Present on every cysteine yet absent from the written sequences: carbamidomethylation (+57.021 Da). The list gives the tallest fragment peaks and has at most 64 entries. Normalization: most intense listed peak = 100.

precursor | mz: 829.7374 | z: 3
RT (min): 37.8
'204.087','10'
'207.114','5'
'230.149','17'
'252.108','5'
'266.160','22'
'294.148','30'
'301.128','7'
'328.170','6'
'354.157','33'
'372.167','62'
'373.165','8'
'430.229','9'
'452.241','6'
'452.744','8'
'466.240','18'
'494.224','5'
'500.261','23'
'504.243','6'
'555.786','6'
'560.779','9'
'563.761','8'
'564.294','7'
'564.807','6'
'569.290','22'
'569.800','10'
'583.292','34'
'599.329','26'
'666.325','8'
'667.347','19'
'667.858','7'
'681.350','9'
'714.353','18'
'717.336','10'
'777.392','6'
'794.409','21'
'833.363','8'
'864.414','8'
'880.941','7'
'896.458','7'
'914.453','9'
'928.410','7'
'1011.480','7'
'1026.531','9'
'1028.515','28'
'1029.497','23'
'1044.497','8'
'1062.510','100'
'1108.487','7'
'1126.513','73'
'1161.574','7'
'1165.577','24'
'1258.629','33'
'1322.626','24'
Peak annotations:
| m/z | ion |
|---|---|
| 294.148 | y(2)+ +M(+15.99)K |
| 494.224 | y(4)+ +AE |
| 928.410 | y(8)+ |
| 1126.513 | y(10)+ +PT |
| 563.761 | y(10)++ |
| 1322.626 | y(12)+ +PV |
| 372.167 | b(3)+ +AYH |
| 500.261 | b(4)+ +K |
| 599.329 | b(5)+ +V |
| 714.353 | b(6)+ +D |
| 1028.515 | b(9)+ +SIN |
| 1165.577 | b(10)+ +H |
| 583.292 | b(10)++ |
| 681.350 | b(12)++ +PV |
| 230.149 | y(2)-CH4SO+ |
| 430.229 | y(4)-CH4SO+ |
| 864.414 | y(8)-CH4SO+ |
| 1062.510 | y(10)-CH4SO+ |
| 1108.487 | y(10)-H2O+ |
| 1161.574 | y(11)-CH4SO+ |
| 1258.629 | y(12)-CH4SO+ |
| 354.157 | b(3)-H2O+ |
| 896.458 | b(8)-H2O+ |
| 1011.480 | b(9)-NH3+ |
| 207.114 | a(2)+ |
| 252.108 | int NH |
| 266.160 | int HK |
| 301.128 | int YH |
| 504.243 | int PTFGT |
Proposed peptide: AYHKVDSINHPVPTFGTEAEM(+15.99)K [fairly high, 90%]
Modifications: oxidation on M21
Formula: C110H167N29O35S
Mass error: +0.1 ppm
Backbone bonds with an ion: 10 of 21
Source protein: Arginine kinase (DPMN_045310, A0A9D4I1A3)
Position in protein: 493-514
Organism: Dreissena polymorpha
Observed mass: 2486.190 Da
Stretches of unproven order: A1-H3, S7-N9, P11-V12, P13-T14, F15-E18, A19-E20, M21-K22

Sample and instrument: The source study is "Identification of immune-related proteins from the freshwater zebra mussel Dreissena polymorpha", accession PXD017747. The sample was prepared from Dreissena polymorpha. Digested with trypsin. Which instrument? Q Exactive HF.